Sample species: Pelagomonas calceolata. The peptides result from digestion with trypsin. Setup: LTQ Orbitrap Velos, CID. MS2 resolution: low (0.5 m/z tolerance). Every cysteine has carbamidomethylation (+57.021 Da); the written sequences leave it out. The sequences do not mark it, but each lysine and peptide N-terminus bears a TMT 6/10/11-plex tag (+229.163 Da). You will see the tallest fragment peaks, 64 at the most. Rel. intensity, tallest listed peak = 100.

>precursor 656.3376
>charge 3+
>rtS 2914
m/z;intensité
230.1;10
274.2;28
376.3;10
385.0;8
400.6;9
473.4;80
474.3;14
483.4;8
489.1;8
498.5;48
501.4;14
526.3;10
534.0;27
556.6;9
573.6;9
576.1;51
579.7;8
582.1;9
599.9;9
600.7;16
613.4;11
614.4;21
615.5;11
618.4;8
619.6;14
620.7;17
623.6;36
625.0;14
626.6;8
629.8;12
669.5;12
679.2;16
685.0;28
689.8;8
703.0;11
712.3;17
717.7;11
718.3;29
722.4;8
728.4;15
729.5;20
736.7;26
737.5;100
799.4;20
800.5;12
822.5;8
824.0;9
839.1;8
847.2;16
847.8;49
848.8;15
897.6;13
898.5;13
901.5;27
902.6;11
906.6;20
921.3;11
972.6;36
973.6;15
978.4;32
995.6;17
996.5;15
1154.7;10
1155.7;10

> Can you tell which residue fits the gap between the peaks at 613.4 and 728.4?
For a gap of 115.0, the match is aspartate (D), with residue mass 115.0.

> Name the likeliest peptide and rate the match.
{"SLAIDGDAPVADSHDVR": "secure, 99%"}

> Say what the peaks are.
- a3, 473.4
- b10-18^2+, 576.1
- b15^2+, 847.8
- y9^2+, 498.5
- b8, 972.6
- y2, 274.2
- b7, 901.5
- y10^2+, 534.0
- b4, 614.4
- y7, 799.4
- b5, 729.5
- y9, 995.6
- y6, 728.4
- b8 13C, 973.6
- b3, 501.4
- y7 13C, 800.5
- b4 13C, 615.5
- b7 13C, 902.6
- y5, 613.4
- y4, 526.3
- b3-18, 483.4

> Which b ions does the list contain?
b3, b4, b5, b7, b8 and b15.

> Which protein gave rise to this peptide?
Nop domain-containing protein (PECAL_2P25550, A0A8J2SD30), residues 121 to 137.

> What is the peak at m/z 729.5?
m/z 729.5 = b5; the first 5 residues (SLAID), charge 1+.

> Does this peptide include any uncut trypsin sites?
It has none.